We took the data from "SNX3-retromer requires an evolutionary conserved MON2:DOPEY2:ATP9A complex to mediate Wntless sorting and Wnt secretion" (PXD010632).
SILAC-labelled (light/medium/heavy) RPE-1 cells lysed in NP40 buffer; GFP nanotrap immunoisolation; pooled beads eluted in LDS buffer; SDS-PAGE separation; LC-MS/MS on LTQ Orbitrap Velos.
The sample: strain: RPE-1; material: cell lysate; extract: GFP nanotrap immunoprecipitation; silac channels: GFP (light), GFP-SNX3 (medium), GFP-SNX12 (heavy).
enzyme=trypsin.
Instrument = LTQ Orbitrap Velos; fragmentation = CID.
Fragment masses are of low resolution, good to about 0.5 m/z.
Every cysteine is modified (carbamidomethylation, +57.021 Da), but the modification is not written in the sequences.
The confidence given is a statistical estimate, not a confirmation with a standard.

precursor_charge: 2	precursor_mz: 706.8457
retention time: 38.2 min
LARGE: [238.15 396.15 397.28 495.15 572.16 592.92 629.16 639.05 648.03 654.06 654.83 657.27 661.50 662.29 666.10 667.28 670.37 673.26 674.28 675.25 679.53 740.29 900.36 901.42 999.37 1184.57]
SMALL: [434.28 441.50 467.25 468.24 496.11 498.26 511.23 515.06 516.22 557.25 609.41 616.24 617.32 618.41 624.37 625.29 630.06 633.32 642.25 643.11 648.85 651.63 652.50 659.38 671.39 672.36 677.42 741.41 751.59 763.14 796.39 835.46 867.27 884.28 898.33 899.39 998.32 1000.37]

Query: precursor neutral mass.
It is 1411.677 Da, since (m/z − 1.00728) × 2 gives that value.

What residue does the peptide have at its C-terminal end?
K = lysine.

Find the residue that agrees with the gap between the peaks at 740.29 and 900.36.
The separation is 160.07, consistent with cysteine (C) with carbamidomethylation at residue mass 160.03.

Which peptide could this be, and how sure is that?
EVANVCNQSLM(+15.99)K(+4.03) (firm, 99%)

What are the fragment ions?
498.26 is y4, 740.29 is y6, 900.36 is y7, 999.37 is y8, 557.25 is y9²⁺, 1184.57 is y10, 592.92 is y10²⁺, 642.25 is y11²⁺, 673.26 is b6, 396.15 is b4-H2O, 495.15 is b5-H2O, 898.33 is b8-NH3, 741.41 is y6+i, 901.42 is y7+i, 1000.37 is y8+i

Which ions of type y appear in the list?
y4, y6, y7, y8, y9, y10 and y11.

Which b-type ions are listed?
b6.

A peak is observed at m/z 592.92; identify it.
At m/z 592.92: y10²⁺, corresponding to the last 10 residues (ANVCNQSLMK), charge 2+.

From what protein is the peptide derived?
Protein VAC14 homolog (VAC14, Q08AM6), residues 319 to 330.